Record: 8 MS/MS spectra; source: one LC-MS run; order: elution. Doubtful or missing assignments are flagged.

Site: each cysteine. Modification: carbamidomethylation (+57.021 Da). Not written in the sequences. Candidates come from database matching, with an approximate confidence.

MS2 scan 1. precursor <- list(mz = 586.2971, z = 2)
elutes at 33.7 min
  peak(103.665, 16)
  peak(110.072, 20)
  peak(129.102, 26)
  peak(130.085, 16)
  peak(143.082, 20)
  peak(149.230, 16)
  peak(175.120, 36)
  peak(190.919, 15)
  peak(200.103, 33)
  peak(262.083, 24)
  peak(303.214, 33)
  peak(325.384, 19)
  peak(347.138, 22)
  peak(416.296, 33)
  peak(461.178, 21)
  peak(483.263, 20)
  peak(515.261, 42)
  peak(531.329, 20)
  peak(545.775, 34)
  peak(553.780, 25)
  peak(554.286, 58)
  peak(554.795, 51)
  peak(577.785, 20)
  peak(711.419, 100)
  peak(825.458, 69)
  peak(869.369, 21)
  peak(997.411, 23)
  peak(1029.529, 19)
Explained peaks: none made
Peptide matches: no confident match

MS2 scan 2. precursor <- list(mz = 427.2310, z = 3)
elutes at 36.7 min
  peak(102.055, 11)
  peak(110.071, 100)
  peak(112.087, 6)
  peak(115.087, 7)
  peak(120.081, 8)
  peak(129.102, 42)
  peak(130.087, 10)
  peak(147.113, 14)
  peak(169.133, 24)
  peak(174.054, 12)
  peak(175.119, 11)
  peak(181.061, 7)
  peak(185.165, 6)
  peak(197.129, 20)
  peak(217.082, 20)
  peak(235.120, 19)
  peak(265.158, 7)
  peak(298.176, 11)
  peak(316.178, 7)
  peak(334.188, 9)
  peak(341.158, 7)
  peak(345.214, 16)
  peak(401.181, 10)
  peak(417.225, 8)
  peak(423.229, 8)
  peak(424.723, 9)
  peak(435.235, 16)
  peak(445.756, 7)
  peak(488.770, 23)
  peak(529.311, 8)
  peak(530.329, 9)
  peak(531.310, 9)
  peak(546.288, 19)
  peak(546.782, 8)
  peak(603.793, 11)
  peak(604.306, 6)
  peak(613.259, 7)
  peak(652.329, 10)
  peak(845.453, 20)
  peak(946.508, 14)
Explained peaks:
147.11: y1 +K
345.21: y3 +TP
946.51: y9
316.18: y9^3
424.72: b8^2
129.10: y1-H2O
130.09: y1-NH3
546.29: y10-H2O^2
546.78: y10-NH3^2
112.09: R-NH3 immonium
Peptide matches:
1. GIYGGMLRSTPK (prob. 65%)

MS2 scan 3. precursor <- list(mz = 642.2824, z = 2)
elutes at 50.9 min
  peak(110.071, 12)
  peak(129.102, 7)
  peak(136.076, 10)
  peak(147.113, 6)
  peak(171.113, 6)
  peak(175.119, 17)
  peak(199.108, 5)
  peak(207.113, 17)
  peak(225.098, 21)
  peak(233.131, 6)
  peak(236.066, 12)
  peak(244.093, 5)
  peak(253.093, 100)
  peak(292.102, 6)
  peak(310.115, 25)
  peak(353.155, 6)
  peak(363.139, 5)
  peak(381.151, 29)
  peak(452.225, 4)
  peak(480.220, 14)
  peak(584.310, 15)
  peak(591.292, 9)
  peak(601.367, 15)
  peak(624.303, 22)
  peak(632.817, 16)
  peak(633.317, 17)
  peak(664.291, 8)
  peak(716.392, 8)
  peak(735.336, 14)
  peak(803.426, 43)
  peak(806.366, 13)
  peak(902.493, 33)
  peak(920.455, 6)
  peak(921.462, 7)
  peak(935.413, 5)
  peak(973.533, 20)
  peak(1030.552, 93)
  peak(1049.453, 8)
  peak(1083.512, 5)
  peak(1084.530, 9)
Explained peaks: none made
Peptide matches: unidentified

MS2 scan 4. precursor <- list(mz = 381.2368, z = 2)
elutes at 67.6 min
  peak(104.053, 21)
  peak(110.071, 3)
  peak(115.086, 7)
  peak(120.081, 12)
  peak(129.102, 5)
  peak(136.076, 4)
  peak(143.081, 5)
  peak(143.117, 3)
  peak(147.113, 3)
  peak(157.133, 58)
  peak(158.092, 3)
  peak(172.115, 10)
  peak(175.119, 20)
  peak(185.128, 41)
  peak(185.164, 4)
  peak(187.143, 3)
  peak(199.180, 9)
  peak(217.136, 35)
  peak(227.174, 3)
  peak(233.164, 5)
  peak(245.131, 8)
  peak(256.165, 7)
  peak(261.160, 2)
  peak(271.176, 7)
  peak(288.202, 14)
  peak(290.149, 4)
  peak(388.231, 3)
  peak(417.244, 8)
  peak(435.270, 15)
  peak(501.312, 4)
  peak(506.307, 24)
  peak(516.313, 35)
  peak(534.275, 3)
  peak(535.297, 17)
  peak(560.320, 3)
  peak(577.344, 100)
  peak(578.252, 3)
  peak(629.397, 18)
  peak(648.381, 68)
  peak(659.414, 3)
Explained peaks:
175.12: y1 +R
288.20: y2 +L
435.27: y3 +F
506.31: y4 +A
577.34: y5 +A
648.38: y6 +A
185.13: b2 +LA
256.17: b3 +A
158.09: y1-NH3
271.18: y2-NH3
560.32: y5-NH3
157.13: a2
115.09: AA-CO internal
143.08: AA internal
233.16: FL-CO internal
261.16: FL internal
290.15: AAF internal
120.08: F immonium
Peptide matches:
1. LAAAFLR (prob. 95%)
Monoisotopic mass: 760.4596 Da
Precursor mass error: -0.7 ppm
Stretches of unproven order: none

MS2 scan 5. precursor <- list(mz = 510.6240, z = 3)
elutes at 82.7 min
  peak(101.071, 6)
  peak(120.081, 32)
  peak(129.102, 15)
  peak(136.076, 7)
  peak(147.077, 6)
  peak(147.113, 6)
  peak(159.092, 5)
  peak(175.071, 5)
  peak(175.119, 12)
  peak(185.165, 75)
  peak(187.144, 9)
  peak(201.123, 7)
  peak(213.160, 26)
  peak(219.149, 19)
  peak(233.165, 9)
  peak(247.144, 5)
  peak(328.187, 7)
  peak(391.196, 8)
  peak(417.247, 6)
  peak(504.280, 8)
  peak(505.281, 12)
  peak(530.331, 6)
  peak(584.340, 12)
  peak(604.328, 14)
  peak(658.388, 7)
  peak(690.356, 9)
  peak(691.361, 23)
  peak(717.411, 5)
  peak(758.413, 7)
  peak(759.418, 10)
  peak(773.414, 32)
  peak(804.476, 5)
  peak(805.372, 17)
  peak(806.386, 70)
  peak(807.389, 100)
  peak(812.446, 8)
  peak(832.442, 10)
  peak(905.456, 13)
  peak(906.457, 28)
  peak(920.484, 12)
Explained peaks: none made
Peptide matches: none found

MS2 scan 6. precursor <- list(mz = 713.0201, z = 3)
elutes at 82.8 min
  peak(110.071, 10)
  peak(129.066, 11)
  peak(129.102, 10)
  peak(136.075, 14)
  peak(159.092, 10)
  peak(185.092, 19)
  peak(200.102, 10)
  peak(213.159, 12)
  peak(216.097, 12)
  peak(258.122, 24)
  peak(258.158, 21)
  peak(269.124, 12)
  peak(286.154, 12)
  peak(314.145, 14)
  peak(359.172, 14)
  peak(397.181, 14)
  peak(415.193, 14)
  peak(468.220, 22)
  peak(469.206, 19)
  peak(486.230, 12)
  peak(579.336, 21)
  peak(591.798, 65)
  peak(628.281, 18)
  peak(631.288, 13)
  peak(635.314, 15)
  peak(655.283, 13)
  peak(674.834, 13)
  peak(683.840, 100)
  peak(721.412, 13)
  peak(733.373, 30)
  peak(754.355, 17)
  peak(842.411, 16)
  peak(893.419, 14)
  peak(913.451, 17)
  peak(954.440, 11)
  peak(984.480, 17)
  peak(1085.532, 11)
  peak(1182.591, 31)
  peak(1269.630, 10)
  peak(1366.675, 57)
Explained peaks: none made
Peptide matches: unassigned

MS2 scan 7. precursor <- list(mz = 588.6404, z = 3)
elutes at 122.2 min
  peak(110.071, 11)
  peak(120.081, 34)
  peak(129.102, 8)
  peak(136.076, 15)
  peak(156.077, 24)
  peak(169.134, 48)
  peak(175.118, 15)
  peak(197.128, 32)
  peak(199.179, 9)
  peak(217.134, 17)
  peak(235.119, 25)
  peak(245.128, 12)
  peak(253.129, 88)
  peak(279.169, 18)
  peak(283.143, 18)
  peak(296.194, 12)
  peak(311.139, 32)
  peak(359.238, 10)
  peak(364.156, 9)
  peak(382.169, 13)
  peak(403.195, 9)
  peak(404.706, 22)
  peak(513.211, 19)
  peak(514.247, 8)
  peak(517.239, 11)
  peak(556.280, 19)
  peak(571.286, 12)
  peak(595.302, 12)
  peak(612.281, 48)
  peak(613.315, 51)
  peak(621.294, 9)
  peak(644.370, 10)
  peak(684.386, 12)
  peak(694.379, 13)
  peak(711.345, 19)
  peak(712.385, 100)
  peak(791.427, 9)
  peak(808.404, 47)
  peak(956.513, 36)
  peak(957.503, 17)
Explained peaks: none made
Peptide matches: unidentified

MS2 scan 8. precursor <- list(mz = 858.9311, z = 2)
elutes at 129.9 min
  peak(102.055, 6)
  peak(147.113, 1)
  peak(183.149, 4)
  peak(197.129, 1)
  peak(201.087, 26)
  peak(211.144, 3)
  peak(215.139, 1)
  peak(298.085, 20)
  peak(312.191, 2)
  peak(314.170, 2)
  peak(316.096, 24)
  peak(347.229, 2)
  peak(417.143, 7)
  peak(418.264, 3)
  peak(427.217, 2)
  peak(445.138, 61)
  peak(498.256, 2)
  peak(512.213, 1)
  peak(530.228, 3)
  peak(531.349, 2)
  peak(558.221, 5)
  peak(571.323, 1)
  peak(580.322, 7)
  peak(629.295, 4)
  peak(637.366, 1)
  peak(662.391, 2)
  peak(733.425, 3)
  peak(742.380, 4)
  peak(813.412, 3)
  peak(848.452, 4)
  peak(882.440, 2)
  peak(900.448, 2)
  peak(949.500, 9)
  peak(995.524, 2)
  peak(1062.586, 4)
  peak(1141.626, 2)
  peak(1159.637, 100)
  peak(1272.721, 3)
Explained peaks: none made
Peptide matches: unassigned

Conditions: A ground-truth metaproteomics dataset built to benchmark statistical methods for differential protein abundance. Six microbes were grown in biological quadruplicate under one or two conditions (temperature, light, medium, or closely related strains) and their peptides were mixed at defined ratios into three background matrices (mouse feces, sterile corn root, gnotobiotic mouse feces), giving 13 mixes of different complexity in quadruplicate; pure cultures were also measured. The proteins had been digested by trypsin. Run on Orbitrap Exploris 480, fragmented with HCD.